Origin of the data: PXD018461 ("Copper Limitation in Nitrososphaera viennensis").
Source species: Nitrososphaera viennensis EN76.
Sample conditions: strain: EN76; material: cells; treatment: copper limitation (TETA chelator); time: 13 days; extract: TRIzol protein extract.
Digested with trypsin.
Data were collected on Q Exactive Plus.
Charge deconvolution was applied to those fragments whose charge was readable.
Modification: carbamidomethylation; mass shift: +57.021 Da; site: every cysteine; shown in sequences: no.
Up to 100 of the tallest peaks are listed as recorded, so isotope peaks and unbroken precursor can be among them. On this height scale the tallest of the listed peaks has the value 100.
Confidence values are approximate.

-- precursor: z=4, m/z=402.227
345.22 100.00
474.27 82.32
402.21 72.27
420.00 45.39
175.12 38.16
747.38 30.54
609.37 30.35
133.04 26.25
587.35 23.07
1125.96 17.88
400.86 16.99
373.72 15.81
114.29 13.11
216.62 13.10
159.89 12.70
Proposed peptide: LIRPIEHCLEGIR (90%)
Modifications: only the fixed ones | Elemental formula: C70H120N22O19S | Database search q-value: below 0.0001 | Protein: Probable tRNA pseudouridine synthase B (truB, A0A060HG65) | Protein's organism: Nitrososphaera viennensis | Observed mass: 1604.879 Da | Order taken from the database: L1-H7, G11-I12
Interpreted peaks: 175.12 [y1]; 345.22 [y3]; 474.27 [y4]; 587.35 [y5]; 747.38 [y6]; 133.04 [imm C(cam)]